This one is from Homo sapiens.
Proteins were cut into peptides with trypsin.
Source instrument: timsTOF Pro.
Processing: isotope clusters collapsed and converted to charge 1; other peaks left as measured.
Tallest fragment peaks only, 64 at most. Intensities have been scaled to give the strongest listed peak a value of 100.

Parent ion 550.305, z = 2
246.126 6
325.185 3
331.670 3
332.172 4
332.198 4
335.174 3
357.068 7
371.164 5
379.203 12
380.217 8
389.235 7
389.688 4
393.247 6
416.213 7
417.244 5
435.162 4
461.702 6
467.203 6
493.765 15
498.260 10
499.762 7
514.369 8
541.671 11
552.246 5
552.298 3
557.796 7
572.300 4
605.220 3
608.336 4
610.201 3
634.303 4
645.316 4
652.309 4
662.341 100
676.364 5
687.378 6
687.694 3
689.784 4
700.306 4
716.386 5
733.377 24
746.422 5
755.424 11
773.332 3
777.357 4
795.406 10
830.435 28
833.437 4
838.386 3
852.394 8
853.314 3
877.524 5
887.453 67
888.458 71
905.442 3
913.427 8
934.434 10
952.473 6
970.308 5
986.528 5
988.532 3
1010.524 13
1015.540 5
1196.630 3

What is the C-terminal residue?
Arginine, i.e. R.

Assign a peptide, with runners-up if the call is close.
LVGPAPWGFR
Reliability: 0.99

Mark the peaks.
y3	379.203
y5	662.341
y5^2	331.670
y6	733.377
y7	830.435
y8	887.453
y9	986.528
y9^2	493.765
y5-NH3	645.316
int. VGPA	325.185
y8+i	888.458